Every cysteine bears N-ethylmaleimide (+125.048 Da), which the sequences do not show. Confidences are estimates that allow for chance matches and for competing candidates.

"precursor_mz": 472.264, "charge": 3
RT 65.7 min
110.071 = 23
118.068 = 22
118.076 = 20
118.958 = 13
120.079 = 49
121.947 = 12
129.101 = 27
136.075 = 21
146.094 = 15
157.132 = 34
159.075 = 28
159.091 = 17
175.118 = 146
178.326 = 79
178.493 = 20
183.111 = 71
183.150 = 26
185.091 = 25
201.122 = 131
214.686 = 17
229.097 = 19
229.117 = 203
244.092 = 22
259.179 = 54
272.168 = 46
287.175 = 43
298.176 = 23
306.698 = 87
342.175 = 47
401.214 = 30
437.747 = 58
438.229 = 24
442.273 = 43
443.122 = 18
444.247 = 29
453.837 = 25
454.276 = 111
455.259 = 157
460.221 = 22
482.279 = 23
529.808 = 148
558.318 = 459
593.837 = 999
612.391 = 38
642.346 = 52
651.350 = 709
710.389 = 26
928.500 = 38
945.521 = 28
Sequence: LDAGIAFDLARPR
Assignment confidence: 99%
Calculated monoisotopic mass: 1413.7728 Da | Share of listed intensity explained: 75% | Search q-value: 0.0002 | Protein match: THO complex subunit 2 (FGENESH: predicted gene_6.356, A0A0K3CF41) | Residues whose order the peaks leave open: F7-D8, L9-R11
Peak identities:
593.84 y11(2+)
651.35 y12(2+)
558.32 y10(2+)
229.12 b2
529.81 y9(2+)
175.12 y1
201.12 a2
306.70 y5(2+)
437.75 y7(2+)
642.35 y12-H2O(2+)
120.08 imm F
272.17 y2
928.50 y8-NH3
612.39 y5
945.52 y8
710.39 y6-NH3
482.28 y4-NH3
244.09 internal-DAG

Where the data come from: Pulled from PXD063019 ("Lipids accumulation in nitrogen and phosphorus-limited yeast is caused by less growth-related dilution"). Species listed for the study: Yarrowia lipolytica and Rhodotorula toruloides. The study tests whether lipid accumulation in nitrogen- or phosphorus-limited oleaginous yeasts comes from higher lipid biosynthetic flux or from less dilution by growth, using 13C-glucose tracing and quantitative proteomics in Rhodotorula toruloides and Yarrowia lipolytica. These runs are label-free, absolute-quantification proteomics of R. toruloides lysate spiked with the UPS2 standard and fractionated by reverse-phase HPLC. Sample conditions: strain: IFO0880; material: cells; method: label-free data-dependent acquisition, Orbitrap Fusion Lumos. Enzyme: trypsin. Fragmentation type: HCD.